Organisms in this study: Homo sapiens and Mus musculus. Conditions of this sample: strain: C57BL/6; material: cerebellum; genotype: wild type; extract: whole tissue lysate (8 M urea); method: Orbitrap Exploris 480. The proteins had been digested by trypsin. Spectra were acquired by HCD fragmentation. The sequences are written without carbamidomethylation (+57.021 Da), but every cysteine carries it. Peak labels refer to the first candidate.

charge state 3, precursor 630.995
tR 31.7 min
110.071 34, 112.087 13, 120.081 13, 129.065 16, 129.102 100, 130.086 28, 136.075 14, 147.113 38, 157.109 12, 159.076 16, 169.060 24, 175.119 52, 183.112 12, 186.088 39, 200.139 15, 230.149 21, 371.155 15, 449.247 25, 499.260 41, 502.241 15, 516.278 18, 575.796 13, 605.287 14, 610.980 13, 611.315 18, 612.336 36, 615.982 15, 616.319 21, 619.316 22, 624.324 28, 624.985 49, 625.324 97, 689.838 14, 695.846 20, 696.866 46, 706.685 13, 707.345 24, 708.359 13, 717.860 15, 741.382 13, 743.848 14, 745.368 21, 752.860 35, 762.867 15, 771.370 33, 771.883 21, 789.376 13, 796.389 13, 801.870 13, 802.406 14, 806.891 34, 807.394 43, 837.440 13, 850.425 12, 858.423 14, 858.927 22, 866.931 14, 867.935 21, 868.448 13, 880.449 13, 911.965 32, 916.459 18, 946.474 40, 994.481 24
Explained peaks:
mz,ion
625.324,prec-NH3^3
175.119,y1
624.985,prec-H2O^3
696.866,y11^2
499.260,b4
612.336,b5
449.247,b7^2
994.481,y8
858.927,b14^2
745.368,b12^2
867.935,y14^2
516.278,y4
136.075,imm Y
802.406,y13-NH3^2
741.382,b6
880.449,b7-NH3
112.087,imm R-NH3
575.796,y9^2
157.109,y1-H2O
850.425,b14-NH3^2
Shortlist:
  RNLDIERP[+15.9949]TYTNLNR (confidence 0.45)
Observed mass: 1889.963 Da